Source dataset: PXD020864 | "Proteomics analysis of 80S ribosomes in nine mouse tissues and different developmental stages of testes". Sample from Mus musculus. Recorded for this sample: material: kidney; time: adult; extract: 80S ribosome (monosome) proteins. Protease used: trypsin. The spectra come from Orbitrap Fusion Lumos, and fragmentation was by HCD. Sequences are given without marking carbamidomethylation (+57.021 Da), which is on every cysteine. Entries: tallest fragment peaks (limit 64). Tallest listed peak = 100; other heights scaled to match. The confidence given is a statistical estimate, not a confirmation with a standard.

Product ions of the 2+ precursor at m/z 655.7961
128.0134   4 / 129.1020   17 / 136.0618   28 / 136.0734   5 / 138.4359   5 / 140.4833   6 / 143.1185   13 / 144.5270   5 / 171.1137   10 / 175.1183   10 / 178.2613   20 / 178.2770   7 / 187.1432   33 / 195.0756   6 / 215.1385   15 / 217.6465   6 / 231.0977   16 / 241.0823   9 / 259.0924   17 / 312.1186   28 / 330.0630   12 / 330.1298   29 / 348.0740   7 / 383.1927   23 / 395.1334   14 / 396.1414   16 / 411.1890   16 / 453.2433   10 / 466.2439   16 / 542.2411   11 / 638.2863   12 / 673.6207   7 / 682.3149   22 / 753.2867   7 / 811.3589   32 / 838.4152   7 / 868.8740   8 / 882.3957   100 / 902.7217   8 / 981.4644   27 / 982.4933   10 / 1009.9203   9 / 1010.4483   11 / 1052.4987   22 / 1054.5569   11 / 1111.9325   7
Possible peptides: {"EEAVAETDQYR": 0.99}
Theoretical neutral mass: 1309.5786 Da
Error: -0.7 ppm
Intensity explained: 52%
Bonds covered: 7 of 10
Organism: Mus musculus
Precursor neutral mass: 1309.578 Da
Residues the ladder does not order: T7-D8, Q9-Y10
What each peak is:
128.0134   4 unknown / 129.1020   17 unknown / 136.0618   28 unknown / 136.0734   5 immonium Y / 138.4359   5 unknown / 140.4833   6 unknown / 143.1185   13 int(AV-CO) / 144.5270   5 unknown / 171.1137   10 int(AV) / 175.1183   10 y1 / 178.2613   20 unknown / 178.2770   7 unknown / 187.1432   33 unknown / 195.0756   6 unknown / 215.1385   15 unknown / 217.6465   6 unknown / 231.0977   16 a2 / 241.0823   9 b2-H2O / 259.0924   17 b2 / 312.1186   28 b3-H2O / 330.0630   12 unknown / 330.1298   29 b3 / 348.0740   7 unknown / 383.1927   23 unknown / 395.1334   14 unknown / 396.1414   16 unknown / 411.1890   16 b4-H2O / 453.2433   10 unknown / 466.2439   16 y3 / 542.2411   11 unknown / 638.2863   12 unknown / 673.6207   7 unknown / 682.3149   22 y5 / 753.2867   7 unknown / 811.3589   32 y6 / 838.4152   7 unknown / 868.8740   8 unknown / 882.3957   100 y7 / 902.7217   8 unknown / 981.4644   27 y8 / 982.4933   10 unknown / 1009.9203   9 unknown / 1010.4483   11 unknown / 1052.4987   22 y9 / 1054.5569   11 unknown / 1111.9325   7 unknown